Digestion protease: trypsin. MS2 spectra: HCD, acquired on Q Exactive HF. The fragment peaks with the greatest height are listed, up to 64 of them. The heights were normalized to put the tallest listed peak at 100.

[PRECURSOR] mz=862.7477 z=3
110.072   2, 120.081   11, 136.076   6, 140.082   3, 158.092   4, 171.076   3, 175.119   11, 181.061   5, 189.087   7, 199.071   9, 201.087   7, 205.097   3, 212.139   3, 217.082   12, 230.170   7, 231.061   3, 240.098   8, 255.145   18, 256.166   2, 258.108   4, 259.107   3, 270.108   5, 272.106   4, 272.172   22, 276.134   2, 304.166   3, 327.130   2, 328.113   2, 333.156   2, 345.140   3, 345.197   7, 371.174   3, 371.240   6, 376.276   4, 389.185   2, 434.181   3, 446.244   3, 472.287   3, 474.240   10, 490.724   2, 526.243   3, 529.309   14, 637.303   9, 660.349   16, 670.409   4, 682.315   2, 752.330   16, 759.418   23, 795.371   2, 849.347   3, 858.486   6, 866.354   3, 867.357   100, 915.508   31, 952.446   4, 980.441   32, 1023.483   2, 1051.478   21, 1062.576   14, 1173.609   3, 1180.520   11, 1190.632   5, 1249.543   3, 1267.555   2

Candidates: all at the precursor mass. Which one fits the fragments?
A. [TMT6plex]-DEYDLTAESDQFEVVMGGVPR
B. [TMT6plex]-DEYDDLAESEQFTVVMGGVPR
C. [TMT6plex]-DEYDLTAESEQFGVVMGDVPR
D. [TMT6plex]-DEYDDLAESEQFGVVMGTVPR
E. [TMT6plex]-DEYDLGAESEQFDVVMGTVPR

Answer: D
Matched b and y ions: 7 for A, 16 for B, 7 for C, 20 for D and 12 for E.

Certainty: high, 99%
Fragment assignments:
  175.12 y1
  272.17 y2
  371.24 y3
  472.29 y4
  529.31 y5
  660.35 y6
  759.42 y7
  858.49 y8
  915.51 y9
  1062.58 y10
  1190.63 y11
  345.20 b1
  474.24 b2
  637.30 b3
  752.33 b4
  867.36 b5
  980.44 b6
  1051.48 b7
  1180.52 b8
  1267.56 b9
  158.09 y1-17
  255.15 y2-17
  1173.61 y11-17
  849.35 b5-18
  1249.54 b9-18
  446.24 a2
  952.45 a6
  1023.48 a7
  189.09 internal ES-28
  199.07 internal ES-18
  201.09 internal AE
  205.10 internal FG
  217.08 internal ES
  231.06 internal DD
  240.10 internal EQ-18
  256.17 internal GVV
  258.11 internal EQ
  276.13 internal QF
  304.17 internal FGV
  327.13 internal SEQ-18
  333.16 internal QFG
  345.14 internal SEQ
  389.19 internal VMGT
  120.08 imm F
  136.08 imm Y
  230.17 cleaved tag